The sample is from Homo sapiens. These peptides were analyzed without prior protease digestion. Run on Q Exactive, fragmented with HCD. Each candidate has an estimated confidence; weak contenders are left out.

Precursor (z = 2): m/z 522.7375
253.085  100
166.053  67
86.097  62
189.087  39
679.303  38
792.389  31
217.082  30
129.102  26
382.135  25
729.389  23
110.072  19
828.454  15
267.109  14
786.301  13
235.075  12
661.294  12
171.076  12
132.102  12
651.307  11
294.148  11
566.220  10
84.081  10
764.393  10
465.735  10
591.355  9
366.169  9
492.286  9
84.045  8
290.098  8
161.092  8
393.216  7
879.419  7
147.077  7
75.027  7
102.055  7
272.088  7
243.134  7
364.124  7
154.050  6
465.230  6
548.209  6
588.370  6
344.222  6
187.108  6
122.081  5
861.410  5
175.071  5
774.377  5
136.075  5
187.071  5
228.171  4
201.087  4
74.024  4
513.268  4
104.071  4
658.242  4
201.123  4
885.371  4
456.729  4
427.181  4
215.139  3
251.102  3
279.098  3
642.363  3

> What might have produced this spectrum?
HEDPSIISM[Oxidation]
Assignment confidence: confident

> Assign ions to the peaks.
y1+ 166.053 | y2+ 253.085 | y3+ 366.169 | b2+ 267.109 | b3+ 382.135 | b5+ 566.220 | b6+ 679.303 | b7+ 792.389 | b8+ 879.419 | y2-CH4SO+ 189.087 | y2-H2O+ 235.075 | b3-H2O+ 364.124 | b5-H2O+ 548.209 | b6-H2O+ 661.294 | b7-H2O+ 774.377 | b8-H2O+ 861.410 | a6+ 651.307 | a7+ 764.393 | SI internal 201.123 | immonium E-H2O 84.045 | immonium L/I 86.097 | immonium E 102.055 | immonium H 110.072